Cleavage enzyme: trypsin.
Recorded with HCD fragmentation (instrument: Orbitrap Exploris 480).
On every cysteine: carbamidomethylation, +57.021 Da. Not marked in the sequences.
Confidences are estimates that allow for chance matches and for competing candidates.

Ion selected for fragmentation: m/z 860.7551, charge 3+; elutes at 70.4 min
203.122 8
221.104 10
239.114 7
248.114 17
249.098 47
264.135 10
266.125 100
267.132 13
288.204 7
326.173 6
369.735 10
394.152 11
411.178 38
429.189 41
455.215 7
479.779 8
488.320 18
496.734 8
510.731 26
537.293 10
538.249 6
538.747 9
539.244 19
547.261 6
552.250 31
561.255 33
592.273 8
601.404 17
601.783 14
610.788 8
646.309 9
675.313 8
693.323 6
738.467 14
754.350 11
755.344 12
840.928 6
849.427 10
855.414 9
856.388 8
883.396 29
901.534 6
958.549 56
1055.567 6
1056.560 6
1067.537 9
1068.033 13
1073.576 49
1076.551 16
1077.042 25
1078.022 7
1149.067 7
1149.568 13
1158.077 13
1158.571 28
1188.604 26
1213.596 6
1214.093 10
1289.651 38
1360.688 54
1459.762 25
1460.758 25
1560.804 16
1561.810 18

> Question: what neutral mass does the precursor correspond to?
2579.243 Da, i.e. (m/z − 1.00728) × 3.

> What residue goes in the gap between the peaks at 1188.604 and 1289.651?
They sit 101.047 apart, and that matches threonine (T) (residue mass 101.048).

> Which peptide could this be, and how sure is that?
HQYPVEEHTVATDDGYHLTVLR
Confidence in the match: 0.99
Other candidates: none

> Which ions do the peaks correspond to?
{"221.104": "internal-HT-H2O", "239.114": "internal-HT", "248.114": "b2-H2O", "249.098": "b2-NH3", "266.125": "b2", "288.204": "y2", "326.173": "internal-PVE", "369.735": "y6++", "411.178": "b3-H2O", "429.189": "b3", "455.215": "internal-PVEE", "479.779": "y8++", "488.320": "y4", "510.731": "b8++", "537.293": "y9++", "552.250": "b9-H2O++", "561.255": "b9++", "592.273": "internal-PVEEH", "601.404": "y5", "601.783": "b10-H2O++", "610.788": "b10++", "646.309": "b11++", "693.323": "internal-PVEEHT", "738.467": "y6", "754.350": "b6", "840.928": "y15-NH3++", "883.396": "b7", "901.534": "y7", "958.549": "y8", "1055.567": "y9-H2O", "1067.537": "y19-H2O++", "1068.033": "y19-NH3++", "1073.576": "y9", "1149.067": "y20-H2O++", "1149.568": "y20-NH3++", "1158.077": "y20++", "1158.571": "y20++ 13C", "1188.604": "y10", "1213.596": "y21-NH3++", "1214.093": "y21-NH3++ 13C", "1289.651": "y11", "1360.688": "y12", "1459.762": "y13", "1460.758": "y13 13C", "1560.804": "y14", "1561.810": "y14 13C"}

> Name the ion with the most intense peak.
That's b2 at m/z 266.125, in other words the first 2 residues (HQ), charge 1+.

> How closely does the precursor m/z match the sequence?
Error +1.2 ppm vs. calculated m/z 860.7541.

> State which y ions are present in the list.
y2, y4, y5, y6, y7, y8, y9, y10, y11, y12, y13, y14 and y20.

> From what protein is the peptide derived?
Egg-specific protein (693022, Q17219), residues 199 to 220.